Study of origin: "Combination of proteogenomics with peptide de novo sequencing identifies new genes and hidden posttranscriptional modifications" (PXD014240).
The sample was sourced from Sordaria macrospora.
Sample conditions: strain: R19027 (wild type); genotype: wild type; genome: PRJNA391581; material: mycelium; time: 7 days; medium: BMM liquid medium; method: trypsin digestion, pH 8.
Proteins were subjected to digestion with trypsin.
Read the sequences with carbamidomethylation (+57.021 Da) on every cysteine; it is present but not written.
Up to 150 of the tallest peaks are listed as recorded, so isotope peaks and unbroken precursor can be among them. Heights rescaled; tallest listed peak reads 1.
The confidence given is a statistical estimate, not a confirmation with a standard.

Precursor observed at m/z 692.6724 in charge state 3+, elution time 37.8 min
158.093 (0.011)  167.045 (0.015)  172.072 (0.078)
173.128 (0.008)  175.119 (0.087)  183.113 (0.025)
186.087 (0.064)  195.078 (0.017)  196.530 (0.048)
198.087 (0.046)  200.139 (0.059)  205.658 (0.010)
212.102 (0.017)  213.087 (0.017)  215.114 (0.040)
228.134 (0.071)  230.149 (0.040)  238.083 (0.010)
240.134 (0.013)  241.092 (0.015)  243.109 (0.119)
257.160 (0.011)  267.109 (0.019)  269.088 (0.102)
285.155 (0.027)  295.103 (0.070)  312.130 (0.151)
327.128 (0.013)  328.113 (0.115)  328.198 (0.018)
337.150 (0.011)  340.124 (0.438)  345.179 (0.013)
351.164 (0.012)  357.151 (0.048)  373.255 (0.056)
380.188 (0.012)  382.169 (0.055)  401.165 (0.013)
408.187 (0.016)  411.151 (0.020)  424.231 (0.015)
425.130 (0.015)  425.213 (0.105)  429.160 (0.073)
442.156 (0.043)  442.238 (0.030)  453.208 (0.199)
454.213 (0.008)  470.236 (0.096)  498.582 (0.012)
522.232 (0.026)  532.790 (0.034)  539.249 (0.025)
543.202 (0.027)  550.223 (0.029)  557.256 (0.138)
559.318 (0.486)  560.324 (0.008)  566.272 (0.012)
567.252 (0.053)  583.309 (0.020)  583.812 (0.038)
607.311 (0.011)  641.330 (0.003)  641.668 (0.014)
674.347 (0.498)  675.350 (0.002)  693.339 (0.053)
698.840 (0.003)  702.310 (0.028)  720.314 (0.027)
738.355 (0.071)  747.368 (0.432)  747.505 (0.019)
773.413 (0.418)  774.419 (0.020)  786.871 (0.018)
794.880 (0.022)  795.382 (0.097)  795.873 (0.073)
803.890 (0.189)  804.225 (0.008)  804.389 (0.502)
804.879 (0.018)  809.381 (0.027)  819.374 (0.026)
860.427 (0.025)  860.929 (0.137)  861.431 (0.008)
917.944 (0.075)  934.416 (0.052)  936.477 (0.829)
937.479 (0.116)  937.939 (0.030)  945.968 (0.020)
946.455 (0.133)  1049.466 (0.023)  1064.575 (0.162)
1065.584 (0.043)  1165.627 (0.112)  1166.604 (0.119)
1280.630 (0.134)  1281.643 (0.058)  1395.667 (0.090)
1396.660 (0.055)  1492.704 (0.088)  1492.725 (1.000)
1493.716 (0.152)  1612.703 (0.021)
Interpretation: GGAGNINPDDTKYVDGEVVR
Assignment confidence: very strong
Runners-up: nothing close
Modified residues: none; Chemical formula: C87H138N26O33; Calculated monoisotopic mass: 2074.9920 Da; Bonds covered: 15 of 19; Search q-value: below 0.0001; Protein's organism: Sordaria macrospora; Measured neutral mass: 2074.995 Da
Peak identities: 175.119 (y1), 373.255 (y3), 559.318 (y5), 674.347 (y6), 773.413 (y7), 936.477 (y8), 1064.575 (y9), 532.790 (y9(2+)), 1165.627 (y10), 583.309 (y10(2+)), 1280.630 (y11), 1395.667 (y12), 1492.725 (y13), 803.890 (y14(2+)), 860.427 (y15(2+)), 945.968 (y17(2+)), 186.087 (b3), 243.109 (b4), 357.151 (b5), 470.236 (b6), 257.160 (y2-NH3), 738.355 (y13-NH3(2+)), 794.880 (y14-H2O(2+)), 795.382 (y14-NH3(2+)), 340.124 (b5-NH3), 453.208 (b6-NH3), 566.272 (b7-H2O), 567.252 (b7-NH3), 158.093 (a3), 215.114 (a4), 442.238 (a6), 172.072 (GN internal), 200.139 (NI-CO internal), 212.102 (NP internal), 213.087 (PD internal), 228.134 (NI internal), 230.149 (TK internal), 285.155 (GNI internal), 327.128 (NPD internal), 328.113 (PDD internal), 345.179 (DTK internal), 401.165 (VDGE internal), 429.160 (PDDT internal), 442.156 (NPDD internal), 557.256 (PDDTK internal), 720.314 (PDDTKY internal), 454.213 (b6-NH3 isotope), 560.324 (y5 isotope), 675.350 (y6 isotope), 774.419 (y7 isotope), 937.479 (y8 isotope), 1065.584 (y9 isotope), 1281.643 (y11 isotope), 1396.660 (y12 isotope), 1493.716 (y13 isotope)